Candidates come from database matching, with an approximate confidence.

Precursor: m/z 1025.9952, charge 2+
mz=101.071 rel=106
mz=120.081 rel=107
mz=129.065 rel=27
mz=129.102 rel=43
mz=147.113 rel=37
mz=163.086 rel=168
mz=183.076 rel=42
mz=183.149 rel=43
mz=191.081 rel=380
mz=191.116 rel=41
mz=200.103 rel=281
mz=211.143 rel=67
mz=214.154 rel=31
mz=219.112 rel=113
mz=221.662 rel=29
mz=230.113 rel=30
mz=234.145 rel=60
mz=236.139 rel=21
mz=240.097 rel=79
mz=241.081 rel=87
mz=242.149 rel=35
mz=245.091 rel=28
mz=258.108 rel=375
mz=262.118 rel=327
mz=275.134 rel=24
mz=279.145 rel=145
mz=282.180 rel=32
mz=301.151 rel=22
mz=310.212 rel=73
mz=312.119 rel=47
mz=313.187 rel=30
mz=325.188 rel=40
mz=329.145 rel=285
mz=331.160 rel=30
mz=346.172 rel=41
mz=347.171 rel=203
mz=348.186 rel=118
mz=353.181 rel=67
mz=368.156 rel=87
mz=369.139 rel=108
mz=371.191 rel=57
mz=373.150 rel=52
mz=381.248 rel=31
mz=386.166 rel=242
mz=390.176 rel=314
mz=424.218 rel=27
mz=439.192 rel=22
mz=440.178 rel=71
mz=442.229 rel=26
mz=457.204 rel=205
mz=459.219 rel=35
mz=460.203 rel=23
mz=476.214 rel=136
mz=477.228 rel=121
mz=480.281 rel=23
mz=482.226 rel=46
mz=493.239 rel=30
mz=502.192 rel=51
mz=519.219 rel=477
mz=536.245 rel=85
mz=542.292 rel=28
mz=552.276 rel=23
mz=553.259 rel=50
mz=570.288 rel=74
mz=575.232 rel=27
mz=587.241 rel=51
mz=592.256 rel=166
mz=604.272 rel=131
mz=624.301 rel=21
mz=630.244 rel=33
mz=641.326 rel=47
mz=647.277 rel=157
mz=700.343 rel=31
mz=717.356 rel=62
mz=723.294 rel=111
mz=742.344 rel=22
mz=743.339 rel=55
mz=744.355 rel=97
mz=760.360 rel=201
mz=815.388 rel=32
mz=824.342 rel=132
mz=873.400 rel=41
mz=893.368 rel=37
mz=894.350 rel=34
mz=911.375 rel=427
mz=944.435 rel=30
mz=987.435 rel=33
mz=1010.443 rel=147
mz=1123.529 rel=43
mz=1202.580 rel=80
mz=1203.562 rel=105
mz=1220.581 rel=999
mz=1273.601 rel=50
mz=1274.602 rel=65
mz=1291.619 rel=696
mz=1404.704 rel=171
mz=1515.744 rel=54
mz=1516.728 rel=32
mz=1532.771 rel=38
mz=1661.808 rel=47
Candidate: [Carbamyl]-FAQEQIAPLVSTMDENSK
Estimated probability: 0.99
Other candidates: none in contention
Modifications: carbamylation on the N-terminus
Monoisotopic mass: 2049.9677 Da
Mass error: +4.0 ppm
Share of listed intensity explained: 79%
Protein: Short/branched chain specific acyl-CoA dehydrogenase, mitochondrial (ACADSB, P45954)
Position in protein: 71-88
Species: Homo sapiens
Precursor neutral mass: 2049.976 Da
Residues whose order the peaks leave open: none
Assignments: 1220.581 (y11), 1291.619 (y12), 519.219 (b4), 911.375 (y8), 191.081 (b1), 258.108 (internal QE), 262.118 (b2), 390.176 (b3), 329.145 (internal AQE), 200.103 (internal AQ), 386.166 (internal QEQ), 457.204 (internal AQEQ), 760.360 (b6), 1404.704 (y13), 163.086 (a1), 592.256 (y5), 647.277 (b5), 1010.443 (y9), 824.342 (y7), 477.228 (y4), 348.186 (y3), 723.294 (y6), 120.081 (F immonium), 101.071 (Q immonium), 1203.562 (y11-NH3), 368.156 (internal QEQ-H2O), 1202.580 (y11-H2O), 240.097 (internal QE-H2O), 310.212 (internal PLV), 211.143 (internal PL), 353.181 (internal EQI-H2O), 1274.602 (y12-NH3), 234.145 (y2), 371.191 (internal EQI), 743.339 (b6-NH3), 1515.744 (y14-NH3), 373.150 (b3-NH3), 502.192 (b4-NH3), 1273.601 (y12-H2O), 553.259 (y10-H2O 2+), 1661.808 (y15), 183.149 (internal PL-CO), 129.102 (y1-H2O), 1123.529 (y10), 1532.771 (y14), 893.368 (y8-H2O), 147.113 (y1), 242.149 (internal QI), 459.219 (y4-H2O), 894.350 (y8-NH3), 282.180 (internal IAP), 381.248 (internal APLV), 214.154 (internal QI-CO), 230.113 (internal QE-CO), 331.160 (y3-NH3), 313.187 (internal QIA), 575.232 (y5-NH3), 442.229 (internal EQIA), 460.203 (y4-NH3), 742.344 (b6-H2O)

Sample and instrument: Taxon: Homo sapiens. Conditions of this sample: material: liver tissue; method: LC-MS/MS, Q Exactive HF. The proteins were cleaved with trypsin. Note that fragmentation was by HCD.